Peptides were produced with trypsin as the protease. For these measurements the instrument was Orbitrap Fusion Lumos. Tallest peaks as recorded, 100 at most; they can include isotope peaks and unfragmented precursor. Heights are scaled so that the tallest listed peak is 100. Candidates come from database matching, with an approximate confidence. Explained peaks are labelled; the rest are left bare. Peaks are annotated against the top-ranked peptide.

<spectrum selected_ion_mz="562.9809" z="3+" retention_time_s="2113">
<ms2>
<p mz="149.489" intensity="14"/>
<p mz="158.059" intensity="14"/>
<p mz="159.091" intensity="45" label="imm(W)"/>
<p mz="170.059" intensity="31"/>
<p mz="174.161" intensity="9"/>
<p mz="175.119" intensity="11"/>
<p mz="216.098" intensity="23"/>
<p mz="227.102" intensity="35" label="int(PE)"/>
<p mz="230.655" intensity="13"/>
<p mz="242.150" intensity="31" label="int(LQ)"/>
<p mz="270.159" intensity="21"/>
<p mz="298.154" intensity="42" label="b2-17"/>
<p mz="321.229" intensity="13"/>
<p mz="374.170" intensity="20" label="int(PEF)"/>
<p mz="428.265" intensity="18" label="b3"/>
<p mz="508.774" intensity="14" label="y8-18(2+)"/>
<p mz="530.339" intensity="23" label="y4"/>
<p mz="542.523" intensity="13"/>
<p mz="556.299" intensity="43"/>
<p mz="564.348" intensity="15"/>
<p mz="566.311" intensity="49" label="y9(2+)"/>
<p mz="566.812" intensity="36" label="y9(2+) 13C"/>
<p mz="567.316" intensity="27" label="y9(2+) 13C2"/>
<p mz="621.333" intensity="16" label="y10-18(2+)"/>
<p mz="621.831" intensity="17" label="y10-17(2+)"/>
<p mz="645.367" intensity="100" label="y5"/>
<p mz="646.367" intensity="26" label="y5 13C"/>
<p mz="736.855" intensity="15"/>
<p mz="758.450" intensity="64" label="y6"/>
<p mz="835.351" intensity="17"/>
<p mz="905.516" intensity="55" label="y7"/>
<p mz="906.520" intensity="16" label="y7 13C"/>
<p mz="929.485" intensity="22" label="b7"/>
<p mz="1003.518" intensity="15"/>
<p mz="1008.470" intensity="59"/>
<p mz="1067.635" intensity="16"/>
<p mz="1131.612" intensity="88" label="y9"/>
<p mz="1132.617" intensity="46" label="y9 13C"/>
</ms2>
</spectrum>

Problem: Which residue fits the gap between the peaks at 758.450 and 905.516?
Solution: The gap amounts to 147.066; the matching residue is phenylalanine (F) at residue mass 147.068.

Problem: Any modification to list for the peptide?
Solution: No, none.

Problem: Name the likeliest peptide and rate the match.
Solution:
  WKLQPEFIDNIRK - near certain, 99%